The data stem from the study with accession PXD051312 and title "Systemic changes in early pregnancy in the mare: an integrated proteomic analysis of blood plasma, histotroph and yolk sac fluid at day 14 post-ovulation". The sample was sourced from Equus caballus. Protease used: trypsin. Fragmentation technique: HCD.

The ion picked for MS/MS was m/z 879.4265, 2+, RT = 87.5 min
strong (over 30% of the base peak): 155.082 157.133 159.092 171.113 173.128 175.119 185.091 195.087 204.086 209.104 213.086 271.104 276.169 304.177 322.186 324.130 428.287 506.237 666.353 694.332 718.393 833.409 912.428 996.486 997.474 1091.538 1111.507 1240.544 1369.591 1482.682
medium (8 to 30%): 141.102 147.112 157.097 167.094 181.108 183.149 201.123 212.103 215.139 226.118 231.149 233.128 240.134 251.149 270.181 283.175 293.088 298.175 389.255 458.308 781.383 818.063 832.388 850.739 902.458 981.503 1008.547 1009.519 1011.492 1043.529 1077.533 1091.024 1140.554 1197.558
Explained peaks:
ion	m/z
y1 +R	175.119
y4 +AVL	458.308
y6 +ME	718.393
y7 +D	833.409
y8 +Y	996.486
y9 +D	1111.507
y10 +E	1240.544
y11 +E	1369.591
y12 +L	1482.682
b2 +FK	276.169
b3 +L	389.255
Best hit: FKLEEDYDMEAVLR (prob. 0.99)
Elemental formula: C78H120N18O26S
Calculated mass: 1756.8342 Da
Error: +2.4 ppm
Cleavages seen: 9 of 13
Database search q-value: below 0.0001
Precursor neutral mass: 1756.838 Da
Order taken from the database: F1-K2, M9-E10, A11-L13